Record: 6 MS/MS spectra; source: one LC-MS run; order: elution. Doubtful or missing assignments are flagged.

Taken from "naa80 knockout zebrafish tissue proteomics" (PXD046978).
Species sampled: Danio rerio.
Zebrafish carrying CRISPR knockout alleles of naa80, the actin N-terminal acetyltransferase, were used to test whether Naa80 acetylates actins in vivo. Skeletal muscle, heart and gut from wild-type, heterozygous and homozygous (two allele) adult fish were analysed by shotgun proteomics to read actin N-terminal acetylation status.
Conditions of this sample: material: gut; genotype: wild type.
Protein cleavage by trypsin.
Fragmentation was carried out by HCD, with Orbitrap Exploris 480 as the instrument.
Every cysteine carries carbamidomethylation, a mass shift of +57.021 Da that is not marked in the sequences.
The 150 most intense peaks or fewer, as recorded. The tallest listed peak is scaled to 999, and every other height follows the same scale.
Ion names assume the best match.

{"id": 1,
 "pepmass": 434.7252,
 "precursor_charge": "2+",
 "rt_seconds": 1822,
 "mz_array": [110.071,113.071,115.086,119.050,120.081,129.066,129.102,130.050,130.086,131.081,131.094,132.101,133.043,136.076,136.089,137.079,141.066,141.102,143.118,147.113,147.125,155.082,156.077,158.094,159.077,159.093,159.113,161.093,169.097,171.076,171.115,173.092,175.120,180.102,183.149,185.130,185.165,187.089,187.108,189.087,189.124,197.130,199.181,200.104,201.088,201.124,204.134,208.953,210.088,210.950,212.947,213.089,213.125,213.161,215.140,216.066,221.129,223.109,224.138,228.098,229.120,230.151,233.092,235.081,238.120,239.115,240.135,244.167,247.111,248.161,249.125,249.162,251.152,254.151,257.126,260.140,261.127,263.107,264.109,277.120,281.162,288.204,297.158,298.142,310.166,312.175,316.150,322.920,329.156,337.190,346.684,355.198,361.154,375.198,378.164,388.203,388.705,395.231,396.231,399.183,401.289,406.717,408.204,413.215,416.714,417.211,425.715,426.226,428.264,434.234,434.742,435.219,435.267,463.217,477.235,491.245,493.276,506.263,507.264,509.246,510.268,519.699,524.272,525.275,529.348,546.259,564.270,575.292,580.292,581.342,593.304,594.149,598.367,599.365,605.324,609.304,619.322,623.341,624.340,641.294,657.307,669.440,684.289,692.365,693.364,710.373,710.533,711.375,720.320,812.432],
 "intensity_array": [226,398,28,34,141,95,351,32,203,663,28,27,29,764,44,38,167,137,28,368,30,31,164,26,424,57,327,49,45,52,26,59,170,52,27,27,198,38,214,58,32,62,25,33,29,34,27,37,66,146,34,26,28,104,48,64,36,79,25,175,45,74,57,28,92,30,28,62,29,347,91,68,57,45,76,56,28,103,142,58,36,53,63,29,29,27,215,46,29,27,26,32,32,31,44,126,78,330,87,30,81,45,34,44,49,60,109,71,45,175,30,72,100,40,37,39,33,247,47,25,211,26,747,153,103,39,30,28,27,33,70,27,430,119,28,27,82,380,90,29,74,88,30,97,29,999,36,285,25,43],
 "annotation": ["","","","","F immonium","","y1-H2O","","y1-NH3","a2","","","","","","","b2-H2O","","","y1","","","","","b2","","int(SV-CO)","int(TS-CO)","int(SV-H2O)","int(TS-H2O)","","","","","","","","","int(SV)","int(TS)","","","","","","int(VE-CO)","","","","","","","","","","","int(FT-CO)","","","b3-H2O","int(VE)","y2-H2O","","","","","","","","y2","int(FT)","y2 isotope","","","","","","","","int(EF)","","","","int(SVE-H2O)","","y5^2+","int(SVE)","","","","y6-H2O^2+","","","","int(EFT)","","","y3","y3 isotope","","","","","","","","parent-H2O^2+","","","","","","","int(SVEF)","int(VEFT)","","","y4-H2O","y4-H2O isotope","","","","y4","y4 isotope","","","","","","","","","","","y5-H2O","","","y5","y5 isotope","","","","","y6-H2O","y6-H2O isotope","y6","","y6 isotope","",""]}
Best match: GTSVEFTK
Match probability: 95%

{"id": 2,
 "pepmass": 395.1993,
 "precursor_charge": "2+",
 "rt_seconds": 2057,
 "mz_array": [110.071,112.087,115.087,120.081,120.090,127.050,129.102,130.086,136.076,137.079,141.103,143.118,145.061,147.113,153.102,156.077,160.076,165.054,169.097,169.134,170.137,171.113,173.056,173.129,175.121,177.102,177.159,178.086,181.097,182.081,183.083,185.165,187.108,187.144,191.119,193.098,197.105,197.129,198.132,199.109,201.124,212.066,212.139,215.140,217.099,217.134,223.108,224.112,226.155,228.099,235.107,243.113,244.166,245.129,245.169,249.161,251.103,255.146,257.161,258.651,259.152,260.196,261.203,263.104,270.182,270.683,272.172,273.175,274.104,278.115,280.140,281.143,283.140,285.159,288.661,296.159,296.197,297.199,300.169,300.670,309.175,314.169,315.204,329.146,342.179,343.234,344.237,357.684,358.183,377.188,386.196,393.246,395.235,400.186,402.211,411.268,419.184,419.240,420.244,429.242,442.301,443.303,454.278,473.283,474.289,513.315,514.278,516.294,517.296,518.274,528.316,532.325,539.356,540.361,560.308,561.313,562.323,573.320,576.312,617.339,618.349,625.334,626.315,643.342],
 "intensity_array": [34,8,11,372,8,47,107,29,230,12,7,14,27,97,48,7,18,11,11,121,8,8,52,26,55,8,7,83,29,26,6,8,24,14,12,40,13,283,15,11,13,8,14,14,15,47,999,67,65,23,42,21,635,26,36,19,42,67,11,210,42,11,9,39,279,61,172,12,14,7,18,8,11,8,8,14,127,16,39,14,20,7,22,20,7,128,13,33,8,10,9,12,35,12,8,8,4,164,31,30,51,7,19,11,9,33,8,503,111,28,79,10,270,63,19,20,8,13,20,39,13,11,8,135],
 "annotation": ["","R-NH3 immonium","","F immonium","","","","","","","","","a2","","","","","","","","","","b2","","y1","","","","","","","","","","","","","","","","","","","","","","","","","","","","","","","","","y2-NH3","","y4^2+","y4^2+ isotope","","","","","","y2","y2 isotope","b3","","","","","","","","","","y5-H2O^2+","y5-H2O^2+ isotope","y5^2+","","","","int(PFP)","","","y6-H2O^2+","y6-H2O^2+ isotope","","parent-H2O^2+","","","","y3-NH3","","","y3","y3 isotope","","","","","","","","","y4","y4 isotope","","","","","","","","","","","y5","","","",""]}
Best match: GDTPFPR
Match probability: 55%

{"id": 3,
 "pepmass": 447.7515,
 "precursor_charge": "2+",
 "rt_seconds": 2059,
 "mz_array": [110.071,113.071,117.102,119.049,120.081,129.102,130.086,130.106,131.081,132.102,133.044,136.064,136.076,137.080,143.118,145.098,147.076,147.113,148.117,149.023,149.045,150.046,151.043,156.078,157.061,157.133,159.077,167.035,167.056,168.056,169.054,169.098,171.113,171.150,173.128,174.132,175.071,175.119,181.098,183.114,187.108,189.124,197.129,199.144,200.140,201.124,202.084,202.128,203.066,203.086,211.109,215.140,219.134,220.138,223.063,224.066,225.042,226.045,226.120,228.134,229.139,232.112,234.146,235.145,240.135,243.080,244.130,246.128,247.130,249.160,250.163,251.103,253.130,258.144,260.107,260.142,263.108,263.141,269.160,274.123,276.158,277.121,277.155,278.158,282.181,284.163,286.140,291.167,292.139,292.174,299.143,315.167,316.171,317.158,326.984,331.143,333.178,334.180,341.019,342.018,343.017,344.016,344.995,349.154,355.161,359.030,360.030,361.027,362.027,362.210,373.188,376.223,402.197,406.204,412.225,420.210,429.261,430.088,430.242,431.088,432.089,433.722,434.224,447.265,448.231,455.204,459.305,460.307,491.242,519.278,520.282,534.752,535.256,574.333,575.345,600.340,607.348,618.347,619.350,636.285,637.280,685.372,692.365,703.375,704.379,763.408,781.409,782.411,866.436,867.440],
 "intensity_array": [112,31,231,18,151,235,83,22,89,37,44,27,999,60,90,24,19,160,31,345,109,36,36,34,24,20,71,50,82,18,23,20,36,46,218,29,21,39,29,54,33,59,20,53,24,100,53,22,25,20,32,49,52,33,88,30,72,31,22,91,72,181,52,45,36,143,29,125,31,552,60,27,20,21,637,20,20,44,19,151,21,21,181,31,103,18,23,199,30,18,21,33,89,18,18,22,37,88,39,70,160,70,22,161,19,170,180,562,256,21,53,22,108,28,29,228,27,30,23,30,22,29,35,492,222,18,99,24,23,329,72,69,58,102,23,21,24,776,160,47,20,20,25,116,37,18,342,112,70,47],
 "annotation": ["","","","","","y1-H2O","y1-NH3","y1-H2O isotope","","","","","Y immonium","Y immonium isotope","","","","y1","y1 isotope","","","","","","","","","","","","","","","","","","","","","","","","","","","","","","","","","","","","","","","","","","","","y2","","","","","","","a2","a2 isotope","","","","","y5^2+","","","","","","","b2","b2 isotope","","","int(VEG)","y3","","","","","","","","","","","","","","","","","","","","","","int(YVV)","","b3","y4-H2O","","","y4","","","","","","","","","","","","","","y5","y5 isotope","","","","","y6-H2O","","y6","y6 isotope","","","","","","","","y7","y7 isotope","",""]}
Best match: LYVVEGSK
Match probability: 98%
Probable second peptide in the scan: ASISDYEDGVRK, 3+, precursor 447.22. Ions: b2 = 159.077 | y4 = 459.305 | y5 = 574.333 | b6 = 637.280 | y6 = 703.375 | y7 = 866.436

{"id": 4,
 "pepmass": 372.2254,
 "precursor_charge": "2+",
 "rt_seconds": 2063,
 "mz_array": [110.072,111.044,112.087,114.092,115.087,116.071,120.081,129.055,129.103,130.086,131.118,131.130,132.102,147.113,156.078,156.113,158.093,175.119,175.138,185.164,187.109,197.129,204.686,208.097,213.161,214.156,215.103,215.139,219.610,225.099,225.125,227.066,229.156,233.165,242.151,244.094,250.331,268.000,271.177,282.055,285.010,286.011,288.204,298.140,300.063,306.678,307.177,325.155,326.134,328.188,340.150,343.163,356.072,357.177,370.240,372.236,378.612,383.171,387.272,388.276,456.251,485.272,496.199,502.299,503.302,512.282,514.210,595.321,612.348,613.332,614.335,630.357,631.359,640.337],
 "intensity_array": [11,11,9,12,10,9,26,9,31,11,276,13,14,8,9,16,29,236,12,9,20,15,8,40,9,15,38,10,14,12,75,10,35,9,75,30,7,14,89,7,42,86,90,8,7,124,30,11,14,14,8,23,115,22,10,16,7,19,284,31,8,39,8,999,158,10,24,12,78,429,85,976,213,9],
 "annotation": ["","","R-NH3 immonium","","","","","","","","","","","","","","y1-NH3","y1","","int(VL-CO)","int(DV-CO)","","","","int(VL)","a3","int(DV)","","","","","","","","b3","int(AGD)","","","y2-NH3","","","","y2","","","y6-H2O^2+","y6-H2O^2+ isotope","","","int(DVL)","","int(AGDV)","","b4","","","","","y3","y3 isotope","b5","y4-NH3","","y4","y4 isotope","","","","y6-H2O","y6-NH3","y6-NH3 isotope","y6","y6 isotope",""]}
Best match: IAGDVLR
Match probability: 85%

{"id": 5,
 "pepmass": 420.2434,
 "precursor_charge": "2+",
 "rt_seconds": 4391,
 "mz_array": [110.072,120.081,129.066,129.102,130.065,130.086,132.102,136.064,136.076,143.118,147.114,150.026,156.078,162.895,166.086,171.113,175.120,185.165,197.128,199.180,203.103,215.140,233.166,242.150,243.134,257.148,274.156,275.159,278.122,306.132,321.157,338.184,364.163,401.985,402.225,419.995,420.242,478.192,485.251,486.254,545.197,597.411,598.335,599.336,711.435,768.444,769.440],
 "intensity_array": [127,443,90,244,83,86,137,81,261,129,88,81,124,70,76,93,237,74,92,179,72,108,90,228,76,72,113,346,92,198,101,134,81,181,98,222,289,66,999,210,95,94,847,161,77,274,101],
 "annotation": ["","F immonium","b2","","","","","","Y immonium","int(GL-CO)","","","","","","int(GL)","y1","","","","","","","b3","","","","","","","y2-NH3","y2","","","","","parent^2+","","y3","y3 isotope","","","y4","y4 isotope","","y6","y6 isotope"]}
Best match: AGLIFYR
Match probability: 90%

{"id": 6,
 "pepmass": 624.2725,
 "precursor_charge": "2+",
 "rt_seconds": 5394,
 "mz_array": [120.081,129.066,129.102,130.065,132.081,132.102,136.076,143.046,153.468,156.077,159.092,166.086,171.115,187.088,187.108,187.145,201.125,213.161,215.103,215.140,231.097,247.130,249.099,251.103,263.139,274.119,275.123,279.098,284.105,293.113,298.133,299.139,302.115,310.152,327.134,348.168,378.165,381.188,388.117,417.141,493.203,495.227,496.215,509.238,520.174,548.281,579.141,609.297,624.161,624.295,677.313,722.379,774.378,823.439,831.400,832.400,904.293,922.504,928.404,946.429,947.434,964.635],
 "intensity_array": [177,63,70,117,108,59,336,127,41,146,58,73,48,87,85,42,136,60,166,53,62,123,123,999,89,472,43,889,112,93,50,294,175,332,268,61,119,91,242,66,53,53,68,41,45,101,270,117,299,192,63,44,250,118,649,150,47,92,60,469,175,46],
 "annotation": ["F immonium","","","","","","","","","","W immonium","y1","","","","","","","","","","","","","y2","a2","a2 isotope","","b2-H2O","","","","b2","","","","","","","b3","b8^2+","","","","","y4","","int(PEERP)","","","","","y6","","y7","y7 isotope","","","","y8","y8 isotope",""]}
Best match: DWDGPEERPF
Match probability: 98%